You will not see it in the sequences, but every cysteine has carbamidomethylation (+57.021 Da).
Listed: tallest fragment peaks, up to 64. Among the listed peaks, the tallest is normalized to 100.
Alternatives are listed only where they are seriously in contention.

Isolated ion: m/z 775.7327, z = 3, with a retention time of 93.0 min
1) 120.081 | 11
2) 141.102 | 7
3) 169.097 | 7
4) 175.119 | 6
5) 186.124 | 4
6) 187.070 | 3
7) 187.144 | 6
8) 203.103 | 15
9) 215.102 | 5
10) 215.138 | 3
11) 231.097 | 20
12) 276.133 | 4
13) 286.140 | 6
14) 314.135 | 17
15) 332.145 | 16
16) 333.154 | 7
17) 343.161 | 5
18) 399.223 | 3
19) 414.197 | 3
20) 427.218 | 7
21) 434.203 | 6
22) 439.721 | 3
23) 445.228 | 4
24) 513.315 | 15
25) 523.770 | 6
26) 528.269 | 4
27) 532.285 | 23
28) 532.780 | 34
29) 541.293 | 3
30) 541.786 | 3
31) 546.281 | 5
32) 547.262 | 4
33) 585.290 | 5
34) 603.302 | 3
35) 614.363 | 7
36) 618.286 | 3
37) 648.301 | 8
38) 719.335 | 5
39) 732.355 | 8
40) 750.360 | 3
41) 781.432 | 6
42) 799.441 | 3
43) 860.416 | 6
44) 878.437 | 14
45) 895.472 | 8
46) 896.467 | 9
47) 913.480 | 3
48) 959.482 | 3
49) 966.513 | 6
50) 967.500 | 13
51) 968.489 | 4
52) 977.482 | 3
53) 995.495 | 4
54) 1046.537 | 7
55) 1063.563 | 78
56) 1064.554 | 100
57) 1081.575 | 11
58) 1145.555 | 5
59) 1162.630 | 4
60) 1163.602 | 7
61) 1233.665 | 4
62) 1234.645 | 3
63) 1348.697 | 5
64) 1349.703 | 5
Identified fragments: -
Candidate: no reliable match
Measured neutral mass: 2324.176 Da

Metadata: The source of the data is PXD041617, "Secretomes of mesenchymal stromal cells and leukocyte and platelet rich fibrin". The sample comes from Homo sapiens. Sample conditions: material: L-PRF conditioned medium; extract: conditioned medium, 3 kDa ultrafiltration. For digestion, trypsin was used. Fragmentation was carried out by HCD, with LTQ Orbitrap Elite as the instrument.